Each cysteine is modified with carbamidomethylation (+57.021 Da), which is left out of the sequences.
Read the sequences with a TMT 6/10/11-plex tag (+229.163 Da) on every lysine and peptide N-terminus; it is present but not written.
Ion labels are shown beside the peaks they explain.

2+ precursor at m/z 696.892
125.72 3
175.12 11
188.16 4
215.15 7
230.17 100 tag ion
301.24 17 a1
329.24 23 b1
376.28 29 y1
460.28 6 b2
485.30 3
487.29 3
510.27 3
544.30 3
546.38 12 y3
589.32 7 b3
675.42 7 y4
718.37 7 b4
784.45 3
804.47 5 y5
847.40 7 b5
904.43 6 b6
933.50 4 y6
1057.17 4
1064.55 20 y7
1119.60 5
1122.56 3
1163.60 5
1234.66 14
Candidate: VMEEEGLK 99%
Modifications: only the fixed ones
Share of listed intensity explained: 78%
Cleavages seen: 7 of 7
Taxon: Homo sapiens
Neutral mass: 1391.769 Da
Order not shown by the fragments: none

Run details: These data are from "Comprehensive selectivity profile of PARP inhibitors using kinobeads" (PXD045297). Taxonomy: Homo sapiens. The sample: material: lysate mix of HEK293, K-562, HepG2 cells and placenta; method: kinobeads pull-down, TMT labelled. The sample was digested using trypsin.